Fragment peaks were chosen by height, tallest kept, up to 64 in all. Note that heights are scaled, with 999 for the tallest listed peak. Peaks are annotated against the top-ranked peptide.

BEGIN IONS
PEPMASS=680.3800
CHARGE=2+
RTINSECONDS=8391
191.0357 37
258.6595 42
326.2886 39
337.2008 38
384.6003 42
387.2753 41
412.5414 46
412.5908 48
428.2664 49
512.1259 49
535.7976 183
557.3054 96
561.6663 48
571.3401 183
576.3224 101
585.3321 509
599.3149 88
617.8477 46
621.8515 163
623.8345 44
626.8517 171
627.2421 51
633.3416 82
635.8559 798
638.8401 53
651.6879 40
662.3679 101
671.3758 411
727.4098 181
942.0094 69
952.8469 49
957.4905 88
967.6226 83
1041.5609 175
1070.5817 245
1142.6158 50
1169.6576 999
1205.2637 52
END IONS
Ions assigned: y6 (633.3416), b3 +KLW (428.2664), b4 +E (557.3054), b6 +GL (727.4098), b8 +TE (957.4905), b9 +L (1070.5817), b9^2+ (535.7976), b10 +V (1169.6576), b10^2+ (585.3321), b11^2+ +T (635.8559), b10-H2O^2+ (576.3224), b11-H2O^2+ (626.8517), prec-H2O^2+ (671.3758)
Likeliest peptide: KLWEGLTELVTA [99%]
Theoretical neutral mass: 1358.7446 Da
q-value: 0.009
Protein's organism: Homo sapiens
Order not fixed by the main ion series: K1-W3, G5-L6, T7-E8

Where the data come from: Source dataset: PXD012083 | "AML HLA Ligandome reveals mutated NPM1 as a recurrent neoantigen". The sample was sourced from Homo sapiens. Conditions of this sample: material: peripheral blood mononuclear cells; clinical group: acute myeloid leukemia; extract: HLA-bound peptides (immunoprecipitation). The spectra come from peptides that were not subjected to protease digestion. Fragmentation used: CID.